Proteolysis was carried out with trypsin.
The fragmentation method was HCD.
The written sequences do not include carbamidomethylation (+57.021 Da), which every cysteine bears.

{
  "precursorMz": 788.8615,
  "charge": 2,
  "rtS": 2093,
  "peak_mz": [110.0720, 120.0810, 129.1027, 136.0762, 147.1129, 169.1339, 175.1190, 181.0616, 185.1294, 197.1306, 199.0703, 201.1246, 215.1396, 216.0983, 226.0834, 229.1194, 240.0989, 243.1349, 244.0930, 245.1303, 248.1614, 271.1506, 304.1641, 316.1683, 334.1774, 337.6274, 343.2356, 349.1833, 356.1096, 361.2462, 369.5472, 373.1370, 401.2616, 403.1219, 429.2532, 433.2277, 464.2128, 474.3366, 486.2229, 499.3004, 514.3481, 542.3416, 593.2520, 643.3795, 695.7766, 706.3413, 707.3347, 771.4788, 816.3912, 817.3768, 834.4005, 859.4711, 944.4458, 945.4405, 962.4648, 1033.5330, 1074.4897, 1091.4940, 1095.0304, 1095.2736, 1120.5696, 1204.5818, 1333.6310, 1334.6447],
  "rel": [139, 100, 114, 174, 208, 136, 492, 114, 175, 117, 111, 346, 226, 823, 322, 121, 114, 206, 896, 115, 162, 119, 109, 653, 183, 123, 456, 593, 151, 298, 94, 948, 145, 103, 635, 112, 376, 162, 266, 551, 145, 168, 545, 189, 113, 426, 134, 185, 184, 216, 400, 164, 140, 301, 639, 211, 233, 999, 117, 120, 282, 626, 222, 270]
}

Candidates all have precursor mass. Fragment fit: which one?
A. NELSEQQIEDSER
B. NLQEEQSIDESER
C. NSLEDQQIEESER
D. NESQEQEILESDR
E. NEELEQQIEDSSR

(E)
Count the b and y ions that match: 4 for A, 2 for B, 2 for C, 3 for D and 13 for E.

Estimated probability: 0.99
Ion assignments: y1 (175.1190); y3 (349.1833); y4 (464.2128); y5 (593.2520); y6 (706.3413); y7 (834.4005); y8 (962.4648); y9 (1091.4940); y10 (1204.5818); y11 (1333.6310); b2 (244.0930); b3 (373.1370); b4 (486.2229); y7-H2O (816.3912); y7-NH3 (817.3768); y8-H2O (944.4458); y8-NH3 (945.4405); y9-NH3 (1074.4897); b2-H2O (226.0834); b3-NH3 (356.1096); a2 (216.0983); int. EL-CO (215.1396); int. EL (243.1349); y11 M+1 (1334.6447)